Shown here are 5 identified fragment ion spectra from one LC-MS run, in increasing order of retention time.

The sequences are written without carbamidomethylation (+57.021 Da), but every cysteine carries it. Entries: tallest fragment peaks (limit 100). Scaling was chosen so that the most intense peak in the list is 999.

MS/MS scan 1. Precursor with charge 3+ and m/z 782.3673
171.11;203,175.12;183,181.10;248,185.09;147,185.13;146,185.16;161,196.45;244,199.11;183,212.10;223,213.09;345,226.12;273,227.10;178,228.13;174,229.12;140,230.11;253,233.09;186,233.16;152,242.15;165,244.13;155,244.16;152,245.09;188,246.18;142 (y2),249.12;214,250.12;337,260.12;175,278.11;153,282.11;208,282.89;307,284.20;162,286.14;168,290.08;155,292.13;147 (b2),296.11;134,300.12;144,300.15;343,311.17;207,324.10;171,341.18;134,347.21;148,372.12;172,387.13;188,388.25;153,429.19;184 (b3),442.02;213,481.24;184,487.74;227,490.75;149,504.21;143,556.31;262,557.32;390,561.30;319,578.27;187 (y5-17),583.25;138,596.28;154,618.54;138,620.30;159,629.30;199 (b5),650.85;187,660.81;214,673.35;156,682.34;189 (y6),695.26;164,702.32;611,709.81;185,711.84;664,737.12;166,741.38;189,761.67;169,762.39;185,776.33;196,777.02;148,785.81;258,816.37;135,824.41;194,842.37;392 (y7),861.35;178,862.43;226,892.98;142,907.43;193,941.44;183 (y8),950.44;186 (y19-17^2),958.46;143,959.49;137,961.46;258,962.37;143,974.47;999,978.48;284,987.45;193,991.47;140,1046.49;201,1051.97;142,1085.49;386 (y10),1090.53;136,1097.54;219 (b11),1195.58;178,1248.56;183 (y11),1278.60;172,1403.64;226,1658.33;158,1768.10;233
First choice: YQHLSPVGSGAYGSVCSAYDVK 0.90
Probably co-isolated: NYDKVEICNMTPDALTDNTK/3 at m/z 781.36, with b2 at 278.11 | b5 at 620.30 | y7 at 762.39 | b7 at 862.43 | y9 at 974.47

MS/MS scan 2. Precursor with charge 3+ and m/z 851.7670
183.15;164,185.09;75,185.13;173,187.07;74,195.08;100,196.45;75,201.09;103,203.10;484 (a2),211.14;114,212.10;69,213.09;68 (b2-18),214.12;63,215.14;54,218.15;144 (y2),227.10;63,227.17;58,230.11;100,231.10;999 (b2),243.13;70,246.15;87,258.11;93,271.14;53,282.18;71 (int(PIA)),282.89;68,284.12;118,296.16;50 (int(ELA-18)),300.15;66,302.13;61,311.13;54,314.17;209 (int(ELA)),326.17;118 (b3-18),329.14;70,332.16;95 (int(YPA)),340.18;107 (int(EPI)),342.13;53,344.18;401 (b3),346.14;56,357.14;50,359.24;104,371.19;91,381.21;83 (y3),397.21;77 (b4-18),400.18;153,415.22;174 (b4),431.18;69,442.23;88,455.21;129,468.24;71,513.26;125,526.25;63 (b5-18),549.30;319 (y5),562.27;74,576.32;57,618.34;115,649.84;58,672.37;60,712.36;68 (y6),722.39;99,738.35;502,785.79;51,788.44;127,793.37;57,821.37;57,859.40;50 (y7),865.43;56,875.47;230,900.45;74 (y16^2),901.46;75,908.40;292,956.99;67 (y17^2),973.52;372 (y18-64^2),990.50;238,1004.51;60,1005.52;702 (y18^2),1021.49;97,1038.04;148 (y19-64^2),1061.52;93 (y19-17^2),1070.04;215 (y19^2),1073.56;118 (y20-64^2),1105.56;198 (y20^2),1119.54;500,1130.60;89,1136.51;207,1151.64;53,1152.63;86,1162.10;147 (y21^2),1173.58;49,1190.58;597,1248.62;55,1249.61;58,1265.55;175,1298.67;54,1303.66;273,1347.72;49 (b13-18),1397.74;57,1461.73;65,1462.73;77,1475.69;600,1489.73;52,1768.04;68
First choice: TELAEPIAVRPTSETVM[Oxidation]YPAYAK 0.99

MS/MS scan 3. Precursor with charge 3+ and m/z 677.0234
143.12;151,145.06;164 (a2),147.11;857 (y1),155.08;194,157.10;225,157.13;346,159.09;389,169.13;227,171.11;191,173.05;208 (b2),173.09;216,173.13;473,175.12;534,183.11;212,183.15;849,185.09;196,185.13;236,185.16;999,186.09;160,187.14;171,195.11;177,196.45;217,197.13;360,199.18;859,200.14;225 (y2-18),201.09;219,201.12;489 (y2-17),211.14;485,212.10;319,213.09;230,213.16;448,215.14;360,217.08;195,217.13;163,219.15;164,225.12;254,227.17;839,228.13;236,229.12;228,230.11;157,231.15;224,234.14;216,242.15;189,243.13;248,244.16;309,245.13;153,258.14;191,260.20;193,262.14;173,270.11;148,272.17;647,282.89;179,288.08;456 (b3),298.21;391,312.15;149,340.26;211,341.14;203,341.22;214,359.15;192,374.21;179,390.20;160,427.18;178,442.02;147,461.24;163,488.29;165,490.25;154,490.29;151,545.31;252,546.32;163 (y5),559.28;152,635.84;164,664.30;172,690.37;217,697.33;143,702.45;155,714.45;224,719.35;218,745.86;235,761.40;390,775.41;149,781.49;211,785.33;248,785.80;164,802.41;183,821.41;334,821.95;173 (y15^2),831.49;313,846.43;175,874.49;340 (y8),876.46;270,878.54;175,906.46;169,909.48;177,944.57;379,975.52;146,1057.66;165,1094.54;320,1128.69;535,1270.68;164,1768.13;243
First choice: GDDVPLTEQTVTQVLQSAK 0.90

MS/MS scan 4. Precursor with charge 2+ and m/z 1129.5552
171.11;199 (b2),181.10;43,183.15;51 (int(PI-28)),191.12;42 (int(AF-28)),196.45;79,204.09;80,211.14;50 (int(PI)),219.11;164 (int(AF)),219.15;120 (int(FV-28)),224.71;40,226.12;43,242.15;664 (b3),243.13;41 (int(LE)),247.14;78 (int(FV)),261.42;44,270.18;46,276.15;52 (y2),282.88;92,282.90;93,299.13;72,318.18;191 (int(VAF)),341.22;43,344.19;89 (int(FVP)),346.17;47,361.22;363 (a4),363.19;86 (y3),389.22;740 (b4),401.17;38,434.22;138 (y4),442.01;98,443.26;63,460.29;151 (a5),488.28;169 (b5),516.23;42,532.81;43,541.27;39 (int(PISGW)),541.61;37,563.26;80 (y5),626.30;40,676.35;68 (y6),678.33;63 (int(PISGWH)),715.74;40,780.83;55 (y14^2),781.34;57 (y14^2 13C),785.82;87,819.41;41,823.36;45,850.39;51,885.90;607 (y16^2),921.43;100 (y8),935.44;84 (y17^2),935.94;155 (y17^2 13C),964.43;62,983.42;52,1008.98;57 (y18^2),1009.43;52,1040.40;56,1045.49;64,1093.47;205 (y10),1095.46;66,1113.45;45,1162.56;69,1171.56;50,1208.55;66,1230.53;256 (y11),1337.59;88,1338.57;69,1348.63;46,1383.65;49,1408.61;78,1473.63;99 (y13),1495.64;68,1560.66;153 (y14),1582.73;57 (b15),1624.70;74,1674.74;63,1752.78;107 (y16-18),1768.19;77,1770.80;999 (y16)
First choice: AVAFVPISGWHGDNMLEASEK 0.90

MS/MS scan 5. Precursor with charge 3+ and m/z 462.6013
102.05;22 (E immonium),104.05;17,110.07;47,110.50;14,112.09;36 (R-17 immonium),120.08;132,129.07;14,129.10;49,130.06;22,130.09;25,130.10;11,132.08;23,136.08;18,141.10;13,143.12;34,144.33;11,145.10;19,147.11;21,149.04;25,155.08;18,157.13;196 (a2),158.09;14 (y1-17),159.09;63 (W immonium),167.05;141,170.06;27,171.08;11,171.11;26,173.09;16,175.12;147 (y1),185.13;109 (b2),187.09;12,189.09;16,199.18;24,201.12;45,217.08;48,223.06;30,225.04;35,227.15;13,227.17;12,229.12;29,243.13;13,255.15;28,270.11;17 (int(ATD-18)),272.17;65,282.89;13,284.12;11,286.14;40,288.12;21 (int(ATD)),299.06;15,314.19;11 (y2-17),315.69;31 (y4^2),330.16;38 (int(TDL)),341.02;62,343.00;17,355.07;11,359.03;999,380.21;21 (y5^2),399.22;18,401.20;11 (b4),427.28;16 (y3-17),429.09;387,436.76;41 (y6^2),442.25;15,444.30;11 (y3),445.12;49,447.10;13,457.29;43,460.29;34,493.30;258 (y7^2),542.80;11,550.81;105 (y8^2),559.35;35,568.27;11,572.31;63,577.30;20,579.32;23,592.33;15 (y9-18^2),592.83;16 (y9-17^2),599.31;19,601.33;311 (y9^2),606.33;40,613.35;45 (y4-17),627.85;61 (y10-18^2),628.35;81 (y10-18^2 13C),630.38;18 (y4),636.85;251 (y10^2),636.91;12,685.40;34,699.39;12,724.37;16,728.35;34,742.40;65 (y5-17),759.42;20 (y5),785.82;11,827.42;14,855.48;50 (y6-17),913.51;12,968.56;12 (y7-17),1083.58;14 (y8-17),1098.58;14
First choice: LATDLLEWIRR 0.98

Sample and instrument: Sample organism: Sparus aurata. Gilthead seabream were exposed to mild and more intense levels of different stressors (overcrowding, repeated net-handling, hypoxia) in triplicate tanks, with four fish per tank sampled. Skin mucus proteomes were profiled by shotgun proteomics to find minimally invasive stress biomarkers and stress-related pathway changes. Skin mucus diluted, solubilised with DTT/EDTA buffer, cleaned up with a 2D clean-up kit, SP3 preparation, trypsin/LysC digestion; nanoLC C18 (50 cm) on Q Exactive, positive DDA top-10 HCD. Experimental condition: material: skin mucus; treatment: hypoxia. Proteins were subjected to digestion with trypsin. The spectra were recorded on Q Exactive.